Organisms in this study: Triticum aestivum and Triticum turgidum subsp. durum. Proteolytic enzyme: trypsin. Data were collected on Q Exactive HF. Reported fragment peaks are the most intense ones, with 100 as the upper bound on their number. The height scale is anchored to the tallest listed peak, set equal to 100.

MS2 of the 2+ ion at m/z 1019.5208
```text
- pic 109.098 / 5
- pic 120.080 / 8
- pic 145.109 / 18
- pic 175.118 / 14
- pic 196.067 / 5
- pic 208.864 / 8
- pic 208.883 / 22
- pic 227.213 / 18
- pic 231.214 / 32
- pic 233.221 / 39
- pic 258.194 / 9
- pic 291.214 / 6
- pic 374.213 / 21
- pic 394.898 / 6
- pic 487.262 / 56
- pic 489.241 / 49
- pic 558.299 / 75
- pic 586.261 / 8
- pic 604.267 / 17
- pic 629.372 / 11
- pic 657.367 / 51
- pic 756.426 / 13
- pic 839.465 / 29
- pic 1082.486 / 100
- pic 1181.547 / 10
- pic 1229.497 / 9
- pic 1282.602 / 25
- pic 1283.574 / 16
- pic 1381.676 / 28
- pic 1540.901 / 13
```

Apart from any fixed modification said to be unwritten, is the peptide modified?
Modified: yes (an iTRAQ 4-plex tag on the N-terminus and deamidation on N13).

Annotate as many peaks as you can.
imm. F at 120.080, whole tag at 145.109, y1+ at 175.118, b1+ at 258.194, y3+ at 374.213, b3+ at 487.262, y4+ at 489.241, b4+ at 558.299, y5-H2O+ at 586.261, y5+ at 604.267, a5+ at 629.372, b5+ at 657.367, b6+ at 756.426, b7-H2O+ at 839.465, y9+ at 1082.486, y10+ at 1181.547, y11+ at 1282.602, y12+ at 1381.676

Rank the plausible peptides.
1. [iTRAQ4plex]-INDAVVTVPAYFN[Deamidated]DAQR - 99%